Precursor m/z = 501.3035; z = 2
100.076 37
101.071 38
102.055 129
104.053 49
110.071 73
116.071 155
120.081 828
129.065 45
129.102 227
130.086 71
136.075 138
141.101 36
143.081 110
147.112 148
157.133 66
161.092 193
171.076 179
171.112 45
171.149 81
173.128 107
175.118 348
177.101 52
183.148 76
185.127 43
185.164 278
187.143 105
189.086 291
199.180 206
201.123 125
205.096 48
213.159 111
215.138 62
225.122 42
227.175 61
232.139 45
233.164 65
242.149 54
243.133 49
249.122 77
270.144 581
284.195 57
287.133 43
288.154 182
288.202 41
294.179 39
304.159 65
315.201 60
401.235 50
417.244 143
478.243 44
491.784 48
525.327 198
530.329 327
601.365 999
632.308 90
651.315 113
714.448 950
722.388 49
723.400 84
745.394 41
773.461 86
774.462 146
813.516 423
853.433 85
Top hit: STVIALLER - uncertain; STVIALIER - uncertain
Ion assignments (first sequence):
y5	601.365
y6	714.448
b3-H2O	270.144
y7	813.516
y1	175.118
y4	530.329
b2	189.086
internal-VI-CO	185.164
internal-LL-CO	199.180
a2	161.092
b3	288.154
b2-H2O	171.076
y3	417.244
immonium E	102.055
internal-TV	201.123
internal-VI	213.159
internal-TV-CO	173.128
internal-IA-CO	157.133
y2	304.159
internal-LE-CO	215.138
internal-LL	227.175
internal-VIA	284.195
b4	401.235
internal-LE	243.133
internal-IA	185.127
y2-NH3	287.133
internal-LE-H2O	225.122

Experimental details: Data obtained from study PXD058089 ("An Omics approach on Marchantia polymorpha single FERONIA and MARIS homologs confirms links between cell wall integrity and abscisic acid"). Sampled organism(s): Marchantia polymorpha. Recorded for this sample: run type: fraction series; material: thallus with rhizoids; pooled conditions: Tak-1, Tak-2, Mpfer-1, Mpmri-1; extract: strong cation exchange fractionation; fraction: SCX fraction 8. The proteins underwent trypsin digestion. The fragmentation method was HCD, and the measurements were made on Q Exactive Plus.